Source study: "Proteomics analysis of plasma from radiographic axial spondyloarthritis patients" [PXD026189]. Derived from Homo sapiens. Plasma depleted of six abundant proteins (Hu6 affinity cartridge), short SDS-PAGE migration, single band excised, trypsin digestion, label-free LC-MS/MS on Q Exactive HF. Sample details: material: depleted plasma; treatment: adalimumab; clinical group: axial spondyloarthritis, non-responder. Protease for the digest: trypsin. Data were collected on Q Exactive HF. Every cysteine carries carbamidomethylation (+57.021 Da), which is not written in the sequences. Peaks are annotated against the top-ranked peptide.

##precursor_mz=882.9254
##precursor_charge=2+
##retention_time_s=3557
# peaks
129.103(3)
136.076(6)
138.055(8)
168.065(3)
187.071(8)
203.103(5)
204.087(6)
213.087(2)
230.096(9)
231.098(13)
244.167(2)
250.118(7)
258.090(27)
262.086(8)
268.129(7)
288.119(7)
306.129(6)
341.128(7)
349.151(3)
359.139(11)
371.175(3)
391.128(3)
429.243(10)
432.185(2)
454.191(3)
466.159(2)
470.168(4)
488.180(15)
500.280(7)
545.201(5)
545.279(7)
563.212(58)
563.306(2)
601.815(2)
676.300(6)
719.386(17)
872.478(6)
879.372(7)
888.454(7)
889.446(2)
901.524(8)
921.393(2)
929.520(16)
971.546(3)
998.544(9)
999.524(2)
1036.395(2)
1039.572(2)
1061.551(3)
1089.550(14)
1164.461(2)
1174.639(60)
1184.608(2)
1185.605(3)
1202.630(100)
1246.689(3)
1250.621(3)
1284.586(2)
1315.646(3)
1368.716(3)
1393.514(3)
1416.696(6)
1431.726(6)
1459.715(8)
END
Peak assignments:
y3 +TEG	306.129
y4 +C	466.159
y5 +P	563.212
y6 +L	676.300
y11	1315.646
y12 +T	1416.696
b3 +YGQ	349.151
b6 +TIR	719.386
b8 +PI	929.520
b9 +C	1089.550
b9²⁺	545.279
b10 +L	1202.630
b10²⁺	601.815
b12 +PC	1459.715
y2-H2O	187.071
y3-H2O	288.119
y5-H2O	545.201
b4-H2O	432.185
b10-NH3	1185.605
a8	901.524
a9	1061.551
a10	1174.639
a12	1431.726
internal-TE-CO	203.103
internal-TE-H2O	213.087
internal-PC-CO	230.096
internal-TE	231.098
internal-PC	258.090
internal-CT	262.086
internal-PCT-H2O	341.128
internal-PCT	359.139
internal-PIC	371.175
internal-CTE	391.128
internal-PCTE	488.180
immonium Y	136.076
Best candidate: YGQTIRPICLPCTEG 99%
PTMs: only the fixed ones; Chemical formula: C75H121N21O24S2; Error: +1.6 ppm; Cleavages seen: 8 of 14; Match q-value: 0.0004; Organism: Homo sapiens; Observed mass: 1763.836 Da; Cleavage: one end was not made by the enzyme; Order not fixed by the main ion series: Y1-Q3, I5-R6, P7-I8, T13-G15